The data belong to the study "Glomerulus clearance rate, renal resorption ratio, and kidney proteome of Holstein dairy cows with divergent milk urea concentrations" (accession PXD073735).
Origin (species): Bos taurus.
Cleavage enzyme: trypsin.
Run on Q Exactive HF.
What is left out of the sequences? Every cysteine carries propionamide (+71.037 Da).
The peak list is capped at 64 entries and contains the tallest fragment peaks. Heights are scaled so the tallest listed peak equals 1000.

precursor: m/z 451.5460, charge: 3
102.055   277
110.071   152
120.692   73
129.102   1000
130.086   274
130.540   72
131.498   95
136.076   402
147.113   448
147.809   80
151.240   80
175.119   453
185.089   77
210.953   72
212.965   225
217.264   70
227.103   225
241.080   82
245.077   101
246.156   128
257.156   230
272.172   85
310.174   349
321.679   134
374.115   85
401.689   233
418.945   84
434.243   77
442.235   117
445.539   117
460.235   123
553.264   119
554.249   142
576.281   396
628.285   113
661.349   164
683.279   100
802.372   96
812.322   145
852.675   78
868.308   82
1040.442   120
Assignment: PSKEVEEDEYK [99%]
Elemental formula: C58H89N13O24; Theoretical neutral mass: 1351.6143 Da; Organism: Bos taurus; Measured neutral mass: 1351.616 Da; Order not fixed by the main ion series: D8-E9
Peak labels: immonium E = 102.055, y1-H2O = 129.102, y1-NH3 = 130.086, immonium Y = 136.076, y1 = 147.113, b2 = 185.089, y2 = 310.174, int EED = 374.115, b4 = 442.235, p-H2O+++ = 445.539, y4 = 554.249, y10++ = 628.285, y5 = 683.279, y6 = 812.322, y8 = 1040.442